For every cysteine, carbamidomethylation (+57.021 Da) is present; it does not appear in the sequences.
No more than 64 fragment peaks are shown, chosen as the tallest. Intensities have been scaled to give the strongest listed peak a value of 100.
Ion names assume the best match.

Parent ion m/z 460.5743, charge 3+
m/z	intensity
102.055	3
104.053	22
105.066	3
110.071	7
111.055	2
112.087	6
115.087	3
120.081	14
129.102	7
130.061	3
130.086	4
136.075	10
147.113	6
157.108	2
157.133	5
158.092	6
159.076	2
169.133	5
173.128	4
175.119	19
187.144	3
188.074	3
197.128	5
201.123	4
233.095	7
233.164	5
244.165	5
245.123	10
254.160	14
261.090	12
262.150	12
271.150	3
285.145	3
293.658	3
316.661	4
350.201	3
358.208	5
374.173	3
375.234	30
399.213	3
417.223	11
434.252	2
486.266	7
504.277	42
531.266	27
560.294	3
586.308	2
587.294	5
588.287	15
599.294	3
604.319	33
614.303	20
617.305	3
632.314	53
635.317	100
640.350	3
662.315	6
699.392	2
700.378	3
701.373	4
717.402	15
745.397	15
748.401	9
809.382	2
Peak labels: 102.055 immonium E, 104.053 immonium M, 112.087 immonium R-NH3, 136.075 immonium Y, 157.108 y1-H2O, 158.092 y1-NH3, 173.128 int(LS-CO), 175.119 y1, 201.123 int(LS), 233.095 int(ME-CO), 245.123 y2-NH3, 254.160 b2, 261.090 int(ME), 262.150 y2, 316.661 b5(2+), 358.208 y3-NH3, 374.173 int(LME), 375.234 y3, 399.213 b3-H2O, 417.223 b3, 486.266 y4-H2O, 504.277 y4, 531.266 b4, 604.319 a5, 614.303 b5-H2O, 617.305 y5-H2O, 632.314 b5, 635.317 y5, 717.402 a6, 745.397 b6, 748.401 y6
ID: RPYNTLMELSR
Chance of being right: 99%
Mods: none
Formula: C59H98N18O18S
Calculated monoisotopic mass: 1378.7027 Da
Explained intensity: 78%
Bonds covered: 9 of 10
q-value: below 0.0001
Protein match: Cytochrome P450 2K1 (A0A8C4HX89)
Residues: 62-72
Protein's organism: Dicentrarchus labrax
Order taken from the database: R1-P2

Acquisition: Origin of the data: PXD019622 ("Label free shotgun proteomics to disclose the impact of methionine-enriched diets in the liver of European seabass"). Sample source (organism): Dicentrarchus labrax. The sample: material: liver; time: 85 days of feeding. The digestion used trypsin. Tandem mass spectra were obtained on Q Exactive.